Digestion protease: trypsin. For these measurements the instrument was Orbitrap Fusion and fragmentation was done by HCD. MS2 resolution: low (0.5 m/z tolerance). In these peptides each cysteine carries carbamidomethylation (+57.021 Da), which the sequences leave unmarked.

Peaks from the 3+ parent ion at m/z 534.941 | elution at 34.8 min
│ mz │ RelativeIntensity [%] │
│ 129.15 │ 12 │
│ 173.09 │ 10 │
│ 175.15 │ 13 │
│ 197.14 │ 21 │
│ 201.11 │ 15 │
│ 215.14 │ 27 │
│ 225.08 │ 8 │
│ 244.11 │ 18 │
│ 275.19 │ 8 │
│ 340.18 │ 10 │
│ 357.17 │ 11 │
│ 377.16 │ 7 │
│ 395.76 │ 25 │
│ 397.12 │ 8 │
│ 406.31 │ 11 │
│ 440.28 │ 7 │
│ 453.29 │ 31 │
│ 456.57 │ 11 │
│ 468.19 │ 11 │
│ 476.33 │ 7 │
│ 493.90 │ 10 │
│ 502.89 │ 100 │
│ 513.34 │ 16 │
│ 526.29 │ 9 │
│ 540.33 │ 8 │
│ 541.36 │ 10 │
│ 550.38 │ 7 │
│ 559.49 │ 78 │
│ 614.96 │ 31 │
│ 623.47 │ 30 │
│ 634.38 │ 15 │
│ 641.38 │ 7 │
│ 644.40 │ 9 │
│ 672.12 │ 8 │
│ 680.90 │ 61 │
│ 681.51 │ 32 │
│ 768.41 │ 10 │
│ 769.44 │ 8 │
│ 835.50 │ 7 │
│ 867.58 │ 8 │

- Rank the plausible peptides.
  EIDQIVDRGTATER [very high, 99%]

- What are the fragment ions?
  y1: 175.15
y4: 476.33
y6: 634.38
y7²⁺: 395.76
y8²⁺: 453.29
y9²⁺: 502.89
y10²⁺: 559.49
y11²⁺: 623.47
y12²⁺: 680.90
y9-H2O²⁺: 493.90
y10-H2O²⁺: 550.38
b2-H2O: 225.08
b3-H2O: 340.18
b4-H2O: 468.19
b12-H2O²⁺: 641.38
a2: 215.14

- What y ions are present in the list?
  y1, y4, y6, y7, y8, y9, y10, y11 and y12.

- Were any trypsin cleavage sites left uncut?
  Missed after R8; count 1.